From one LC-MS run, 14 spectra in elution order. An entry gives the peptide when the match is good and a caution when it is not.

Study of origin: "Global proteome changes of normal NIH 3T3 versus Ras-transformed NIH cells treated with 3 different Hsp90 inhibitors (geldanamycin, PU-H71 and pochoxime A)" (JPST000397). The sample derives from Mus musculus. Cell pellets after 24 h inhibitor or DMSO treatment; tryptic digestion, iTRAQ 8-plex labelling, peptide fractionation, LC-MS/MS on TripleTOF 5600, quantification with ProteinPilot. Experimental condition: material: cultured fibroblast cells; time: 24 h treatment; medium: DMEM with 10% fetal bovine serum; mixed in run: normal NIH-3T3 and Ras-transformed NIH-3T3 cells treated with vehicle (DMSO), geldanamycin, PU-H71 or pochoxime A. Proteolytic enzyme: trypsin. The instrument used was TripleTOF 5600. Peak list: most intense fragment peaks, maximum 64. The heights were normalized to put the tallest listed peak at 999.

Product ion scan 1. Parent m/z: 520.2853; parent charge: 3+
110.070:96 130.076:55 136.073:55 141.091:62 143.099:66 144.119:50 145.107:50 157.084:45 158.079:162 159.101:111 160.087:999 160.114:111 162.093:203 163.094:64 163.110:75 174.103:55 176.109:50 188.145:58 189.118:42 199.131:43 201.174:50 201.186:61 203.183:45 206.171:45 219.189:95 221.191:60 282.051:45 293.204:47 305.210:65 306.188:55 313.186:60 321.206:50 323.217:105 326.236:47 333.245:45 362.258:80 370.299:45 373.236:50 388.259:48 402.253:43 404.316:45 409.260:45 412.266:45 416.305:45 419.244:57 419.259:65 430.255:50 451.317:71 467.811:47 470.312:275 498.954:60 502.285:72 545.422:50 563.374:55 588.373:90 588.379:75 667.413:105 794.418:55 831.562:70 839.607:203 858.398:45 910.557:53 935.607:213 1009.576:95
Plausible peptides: {"[iTRAQ8plex]-NM[Oxidation]YELHK[iTRAQ8plex]": 0.90}
Explained peaks: 110.070 is immonium H, 419.259 is b1+, 451.317 is y1+, 498.954 is p-CH4SO+++, 588.379 is y2+, 858.398 is b4+

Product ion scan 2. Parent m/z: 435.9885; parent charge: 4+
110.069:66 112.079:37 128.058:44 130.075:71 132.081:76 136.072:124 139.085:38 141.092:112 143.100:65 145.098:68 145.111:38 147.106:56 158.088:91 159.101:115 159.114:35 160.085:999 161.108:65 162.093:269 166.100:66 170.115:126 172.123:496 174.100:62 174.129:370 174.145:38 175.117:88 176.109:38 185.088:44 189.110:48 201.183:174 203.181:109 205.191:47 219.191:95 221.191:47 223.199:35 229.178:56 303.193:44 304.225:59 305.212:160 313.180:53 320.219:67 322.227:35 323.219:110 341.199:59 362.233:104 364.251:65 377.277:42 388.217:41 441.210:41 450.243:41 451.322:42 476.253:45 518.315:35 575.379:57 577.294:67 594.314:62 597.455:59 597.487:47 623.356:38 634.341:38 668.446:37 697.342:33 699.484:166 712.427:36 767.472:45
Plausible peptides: none found

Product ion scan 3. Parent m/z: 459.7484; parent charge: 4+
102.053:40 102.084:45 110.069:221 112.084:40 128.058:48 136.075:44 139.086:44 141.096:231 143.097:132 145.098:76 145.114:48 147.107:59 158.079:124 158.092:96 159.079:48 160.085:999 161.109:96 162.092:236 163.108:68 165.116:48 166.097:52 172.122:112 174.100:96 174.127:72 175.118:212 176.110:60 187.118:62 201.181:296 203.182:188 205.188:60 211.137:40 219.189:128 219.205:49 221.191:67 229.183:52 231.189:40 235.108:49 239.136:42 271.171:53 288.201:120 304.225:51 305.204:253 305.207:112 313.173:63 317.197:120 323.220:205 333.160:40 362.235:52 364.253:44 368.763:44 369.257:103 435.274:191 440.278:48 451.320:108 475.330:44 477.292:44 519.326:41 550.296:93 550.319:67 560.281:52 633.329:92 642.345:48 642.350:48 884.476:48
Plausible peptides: {"[iTRAQ8plex]-K[iTRAQ8plex]SEGEM[Oxidation]DFLR": 0.90}
Explained peaks: 158.092 is y1-NH3+, 175.118 is y1+, 271.171 is y2-NH3+, 288.201 is y2+, 369.257 is b1++, 435.274 is y3+, 477.292 is b3++, 550.296 is y4+, 633.329 is y5-CH4SO+

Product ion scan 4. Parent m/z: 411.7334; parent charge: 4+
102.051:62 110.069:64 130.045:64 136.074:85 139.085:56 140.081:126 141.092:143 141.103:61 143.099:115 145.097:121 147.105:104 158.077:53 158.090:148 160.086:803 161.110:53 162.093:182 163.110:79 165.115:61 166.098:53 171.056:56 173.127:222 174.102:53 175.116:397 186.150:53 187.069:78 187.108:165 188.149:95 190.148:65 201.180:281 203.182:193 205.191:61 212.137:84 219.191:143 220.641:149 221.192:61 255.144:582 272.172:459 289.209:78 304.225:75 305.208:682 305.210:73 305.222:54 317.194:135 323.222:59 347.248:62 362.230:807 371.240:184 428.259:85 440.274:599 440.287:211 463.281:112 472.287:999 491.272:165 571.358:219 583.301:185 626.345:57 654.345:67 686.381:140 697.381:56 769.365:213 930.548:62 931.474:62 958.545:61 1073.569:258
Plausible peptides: none found

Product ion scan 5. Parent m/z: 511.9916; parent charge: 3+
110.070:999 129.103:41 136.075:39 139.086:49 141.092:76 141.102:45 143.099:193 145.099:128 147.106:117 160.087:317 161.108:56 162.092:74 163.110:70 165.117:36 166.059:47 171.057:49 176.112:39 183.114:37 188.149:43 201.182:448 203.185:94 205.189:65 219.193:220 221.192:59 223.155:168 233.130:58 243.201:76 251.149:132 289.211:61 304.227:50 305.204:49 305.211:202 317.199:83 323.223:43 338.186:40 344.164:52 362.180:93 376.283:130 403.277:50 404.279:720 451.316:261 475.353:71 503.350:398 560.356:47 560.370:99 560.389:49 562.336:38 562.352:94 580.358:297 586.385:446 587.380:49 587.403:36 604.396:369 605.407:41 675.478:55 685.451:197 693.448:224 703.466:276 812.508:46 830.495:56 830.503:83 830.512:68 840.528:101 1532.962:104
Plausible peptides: no reliable match

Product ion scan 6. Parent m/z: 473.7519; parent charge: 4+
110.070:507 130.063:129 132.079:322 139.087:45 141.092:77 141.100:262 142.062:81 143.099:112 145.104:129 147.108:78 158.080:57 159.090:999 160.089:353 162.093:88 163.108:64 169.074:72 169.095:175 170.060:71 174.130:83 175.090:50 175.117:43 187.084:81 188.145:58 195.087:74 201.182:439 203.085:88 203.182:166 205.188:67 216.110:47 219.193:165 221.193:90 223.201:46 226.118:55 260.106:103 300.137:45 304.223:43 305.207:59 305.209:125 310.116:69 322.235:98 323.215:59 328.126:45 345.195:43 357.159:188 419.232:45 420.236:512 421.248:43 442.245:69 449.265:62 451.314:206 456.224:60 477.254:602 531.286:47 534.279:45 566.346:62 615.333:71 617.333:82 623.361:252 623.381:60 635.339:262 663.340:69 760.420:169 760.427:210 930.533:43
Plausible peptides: {"[iTRAQ8plex]-DGWPAMGIHGDK[iTRAQ8plex]": 0.99}
Explained peaks: 110.070 is immonium H, 141.100 is int(PA-CO), 159.090 is immonium W, 169.095 is int(PA), 175.090 is int(AM-CO), 195.087 is int(HG), 203.085 is int(AM), 260.106 is int(AMG), 300.137 is int(PAM), 305.209 is whole tag, 310.116 is int(HGD), 357.159 is int(PAMG), 420.236 is b1+, 449.265 is a2+, 451.314 is y1+, 477.254 is b2+, 531.286 is y7++, 566.346 is y2+, 615.333 is y9++, 623.361 is y3+, 635.339 is a3+, 663.340 is b3+, 760.427 is y4+, 930.533 is y6+

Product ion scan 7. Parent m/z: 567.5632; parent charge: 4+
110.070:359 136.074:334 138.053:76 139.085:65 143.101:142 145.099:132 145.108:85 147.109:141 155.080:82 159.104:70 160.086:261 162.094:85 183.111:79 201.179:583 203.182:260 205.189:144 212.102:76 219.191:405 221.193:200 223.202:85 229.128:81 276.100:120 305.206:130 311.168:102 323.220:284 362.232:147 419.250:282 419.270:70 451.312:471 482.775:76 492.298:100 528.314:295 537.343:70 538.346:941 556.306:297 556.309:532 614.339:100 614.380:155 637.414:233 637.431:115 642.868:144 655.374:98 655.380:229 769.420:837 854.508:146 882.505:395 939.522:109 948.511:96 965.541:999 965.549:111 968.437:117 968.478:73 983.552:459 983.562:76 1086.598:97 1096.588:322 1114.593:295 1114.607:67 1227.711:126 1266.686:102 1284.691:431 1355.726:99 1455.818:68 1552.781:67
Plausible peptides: {"[iTRAQ8plex]-GGHVNLTMLGAM[Oxidation]QVSK[iTRAQ8plex]": 0.90, "[iTRAQ8plex]-GGHVNLTM[Oxidation]LGAMQVSK[iTRAQ8plex]": 0.10}
Explained peaks, assuming the first: 110.070 is immonium H, 276.100 is int(M[Oxidation]Q), 362.232 is b1+, 419.250 is b2+, 451.312 is y1+, 528.314 is a3+, 538.346 is y2+, 556.309 is b3+, 614.339 is b9++, 637.414 is y3+, 655.380 is b4+, 769.420 is b5+, 854.508 is a6+, 882.505 is b6+, 965.541 is y6-H2O+, 965.549 is b7-H2O+, 983.552 is y6+, 983.562 is b7+, 1086.598 is a8+, 1096.588 is b8-H2O+, 1114.593 is b8+, 1266.686 is b10-H2O+, 1284.691 is b10+, 1355.726 is b11+

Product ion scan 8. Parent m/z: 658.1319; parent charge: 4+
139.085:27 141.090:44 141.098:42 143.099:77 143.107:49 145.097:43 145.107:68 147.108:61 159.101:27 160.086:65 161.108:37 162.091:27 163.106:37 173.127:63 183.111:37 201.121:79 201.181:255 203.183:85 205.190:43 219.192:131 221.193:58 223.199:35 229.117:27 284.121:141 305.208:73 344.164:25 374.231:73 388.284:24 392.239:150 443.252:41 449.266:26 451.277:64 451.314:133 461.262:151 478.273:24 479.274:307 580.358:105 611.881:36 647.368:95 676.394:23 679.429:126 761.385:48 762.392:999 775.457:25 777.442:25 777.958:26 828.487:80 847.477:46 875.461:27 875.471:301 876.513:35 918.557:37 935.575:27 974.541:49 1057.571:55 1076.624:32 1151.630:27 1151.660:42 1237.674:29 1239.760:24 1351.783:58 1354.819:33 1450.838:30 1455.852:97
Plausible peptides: {"[iTRAQ8plex]-SSPADLVTVTDQK[iTRAQ8plex]VEK[iTRAQ8plex]": 0.99}
Explained peaks: 173.127 is int(VT-CO), 183.111 is int(VT-H2O), 201.121 is int(VT), 229.117 is int(DL), 284.121 is int(PAD), 305.208 is whole tag, 392.239 is b1+, 451.277 is a2+, 451.314 is y1+, 461.262 is b2-H2O+, 479.274 is b2+, 580.358 is y2+, 611.881 is y5-NH3++, 647.368 is b4+, 676.394 is int(DQK[iTRAQ8plex]), 679.429 is y3+, 762.392 is b5+, 775.457 is int(DQK[iTRAQ8plex]V), 777.442 is int(TDQK[iTRAQ8plex]), 777.958 is y8++, 828.487 is y9++, 847.477 is a6+, 875.471 is b6+, 974.541 is b7+, 1057.571 is b8-H2O+, 1239.760 is y5+, 1354.819 is y6+, 1455.852 is y7+

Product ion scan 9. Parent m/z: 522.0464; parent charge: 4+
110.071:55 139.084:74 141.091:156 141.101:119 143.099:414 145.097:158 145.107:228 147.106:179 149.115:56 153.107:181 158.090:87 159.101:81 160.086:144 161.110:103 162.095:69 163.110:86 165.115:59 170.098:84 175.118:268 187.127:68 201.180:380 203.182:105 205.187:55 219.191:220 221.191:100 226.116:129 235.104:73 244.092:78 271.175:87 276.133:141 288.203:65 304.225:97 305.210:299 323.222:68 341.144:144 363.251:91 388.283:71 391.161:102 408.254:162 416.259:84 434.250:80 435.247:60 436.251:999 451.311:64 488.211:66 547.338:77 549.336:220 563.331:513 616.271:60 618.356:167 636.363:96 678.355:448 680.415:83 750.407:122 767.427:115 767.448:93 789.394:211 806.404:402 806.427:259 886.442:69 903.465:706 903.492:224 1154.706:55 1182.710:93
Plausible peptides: {"[iTRAQ8plex]-MLSNK[iTRAQ8plex]PQDFQIR": 0.99}
Explained peaks: 158.090 is y1-NH3+, 175.118 is y1+, 226.116 is int(PQ), 244.092 is int(QD), 271.175 is y2-NH3+, 276.133 is int(FQ), 288.203 is y2+, 305.210 is whole tag, 341.144 is int(PQD), 391.161 is int(QDF), 408.254 is a1+, 416.259 is y3+, 436.251 is b1+, 488.211 is int(PQDF), 549.336 is b2+, 563.331 is y4+, 616.271 is int(PQDFQ), 618.356 is b3-H2O+, 636.363 is b3+, 678.355 is y5+, 750.407 is b4+, 789.394 is y6-NH3+, 806.427 is y6+, 886.442 is y7-NH3+, 903.465 is y7+, 1182.710 is b5+

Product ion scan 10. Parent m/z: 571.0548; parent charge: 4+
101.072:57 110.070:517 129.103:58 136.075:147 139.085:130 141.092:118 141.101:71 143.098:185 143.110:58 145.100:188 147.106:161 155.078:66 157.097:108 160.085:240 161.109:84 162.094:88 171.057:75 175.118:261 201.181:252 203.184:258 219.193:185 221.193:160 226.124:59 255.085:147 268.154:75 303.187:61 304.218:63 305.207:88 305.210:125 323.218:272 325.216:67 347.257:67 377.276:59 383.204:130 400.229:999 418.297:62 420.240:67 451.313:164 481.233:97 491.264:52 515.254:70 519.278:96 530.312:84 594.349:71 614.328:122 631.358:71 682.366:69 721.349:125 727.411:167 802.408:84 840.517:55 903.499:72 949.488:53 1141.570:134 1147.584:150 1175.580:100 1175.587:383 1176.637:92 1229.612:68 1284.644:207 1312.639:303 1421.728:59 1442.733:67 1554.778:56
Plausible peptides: unidentified

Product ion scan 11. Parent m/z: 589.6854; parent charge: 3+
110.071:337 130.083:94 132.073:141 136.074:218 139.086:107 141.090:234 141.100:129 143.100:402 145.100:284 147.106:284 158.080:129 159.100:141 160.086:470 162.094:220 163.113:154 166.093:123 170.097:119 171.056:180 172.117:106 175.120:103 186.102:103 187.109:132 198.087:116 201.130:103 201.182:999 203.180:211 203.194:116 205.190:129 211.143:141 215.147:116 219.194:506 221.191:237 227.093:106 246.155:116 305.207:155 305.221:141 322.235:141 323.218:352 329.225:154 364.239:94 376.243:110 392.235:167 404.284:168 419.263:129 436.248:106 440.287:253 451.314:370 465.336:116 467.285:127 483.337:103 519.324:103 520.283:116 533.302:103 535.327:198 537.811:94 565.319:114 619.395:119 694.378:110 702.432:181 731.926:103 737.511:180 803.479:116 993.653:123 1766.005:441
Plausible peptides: not identified

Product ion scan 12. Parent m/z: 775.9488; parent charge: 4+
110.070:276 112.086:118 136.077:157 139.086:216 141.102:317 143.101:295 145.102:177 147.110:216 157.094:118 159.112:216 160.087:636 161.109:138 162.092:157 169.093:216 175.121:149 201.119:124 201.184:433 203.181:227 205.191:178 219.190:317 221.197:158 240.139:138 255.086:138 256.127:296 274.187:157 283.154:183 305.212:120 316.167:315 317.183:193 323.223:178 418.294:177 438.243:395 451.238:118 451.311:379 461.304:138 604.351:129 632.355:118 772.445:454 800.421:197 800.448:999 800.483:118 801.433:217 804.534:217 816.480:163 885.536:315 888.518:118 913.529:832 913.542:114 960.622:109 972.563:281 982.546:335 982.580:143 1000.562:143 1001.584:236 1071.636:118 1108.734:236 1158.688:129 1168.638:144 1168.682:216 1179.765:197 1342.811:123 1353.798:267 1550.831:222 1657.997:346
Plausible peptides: {"[Acetyl]-AAPRPPPAISVSVSAPAFYAPQK[iTRAQ8plex]K[iTRAQ8plex]": 0.90}
Explained peaks: 136.077 is immonium Y, 305.212 is whole tag, 316.167 is int(PAF), 438.243 is b4+, 451.311 is y1+, 632.355 is b6+, 772.445 is a8+, 800.448 is b8+, 885.536 is a9+, 888.518 is y20+++, 913.529 is b9+, 972.563 is a10+, 982.546 is b10-H2O+, 1000.562 is b10+, 1001.584 is y13++, 1108.734 is y4+, 1168.638 is b12-H2O+, 1179.765 is y5+, 1657.997 is y9+

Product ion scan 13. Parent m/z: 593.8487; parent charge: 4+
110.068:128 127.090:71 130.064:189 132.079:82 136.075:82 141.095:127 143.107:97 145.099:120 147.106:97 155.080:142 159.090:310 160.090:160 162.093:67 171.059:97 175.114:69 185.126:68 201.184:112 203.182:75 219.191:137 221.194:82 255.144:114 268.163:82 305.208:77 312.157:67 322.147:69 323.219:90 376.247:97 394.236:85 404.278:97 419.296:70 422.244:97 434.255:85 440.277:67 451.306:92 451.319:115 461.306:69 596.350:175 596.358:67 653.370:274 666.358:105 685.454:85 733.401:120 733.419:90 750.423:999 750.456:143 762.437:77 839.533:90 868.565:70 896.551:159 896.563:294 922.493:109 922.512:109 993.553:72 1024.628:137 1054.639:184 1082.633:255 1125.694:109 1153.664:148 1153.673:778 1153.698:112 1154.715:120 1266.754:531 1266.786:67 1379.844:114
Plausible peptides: {"[iTRAQ8plex]-RPPALGWALLATAPGPGLGPR": 0.99}
Explained peaks: 155.080 is int(PG), 159.090 is immonium W, 185.126 is int(AL), 255.144 is y2-NH3+, 268.163 is int(PGL), 440.277 is b6-NH3++, 461.306 is b1+, 596.350 is y6+, 653.370 is y7+, 733.401 is y8-NH3+, 750.423 is y8+, 839.533 is b5+, 868.565 is a6+, 896.563 is b6+, 922.512 is y10+, 993.553 is y11+, 1054.639 is a7+, 1082.633 is b7+, 1153.673 is b8+, 1266.754 is b9+, 1379.844 is b10+

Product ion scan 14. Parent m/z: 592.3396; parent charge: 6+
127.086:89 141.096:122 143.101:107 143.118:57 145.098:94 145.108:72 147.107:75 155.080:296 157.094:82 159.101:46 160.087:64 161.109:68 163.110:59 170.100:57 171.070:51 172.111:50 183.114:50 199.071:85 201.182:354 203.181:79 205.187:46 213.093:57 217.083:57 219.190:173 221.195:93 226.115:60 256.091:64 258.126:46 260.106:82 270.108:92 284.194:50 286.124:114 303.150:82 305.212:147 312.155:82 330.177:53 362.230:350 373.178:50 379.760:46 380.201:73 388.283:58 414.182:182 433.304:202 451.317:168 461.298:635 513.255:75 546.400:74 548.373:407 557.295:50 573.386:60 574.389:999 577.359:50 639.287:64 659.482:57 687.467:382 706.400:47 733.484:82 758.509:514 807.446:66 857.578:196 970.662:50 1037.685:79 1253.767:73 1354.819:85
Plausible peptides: {"[iTRAQ8plex]-GVLIAVLDTGVDPGAPGMQVTTDGK[iTRAQ8plex]PK[iTRAQ8plex]": 0.90}
Explained peaks: 127.086 is int(PG-CO), 155.080 is int(PG), 199.071 is int(DT-H2O), 217.083 is int(DT), 260.106 is int(MQ), 270.108 is int(DPG), 286.124 is int(PGM), 305.212 is whole tag, 312.155 is int(VDP), 362.230 is b1+, 414.182 is int(PGMQ), 433.304 is a2+, 451.317 is y1+, 461.298 is b2+, 546.400 is a3+, 548.373 is y2+, 574.389 is b3+, 687.467 is b4+, 706.400 is int(TDGK[iTRAQ8plex]), 758.509 is b5+, 857.578 is b6+, 970.662 is b7+, 1037.685 is y4+, 1253.767 is y6+, 1354.819 is y7+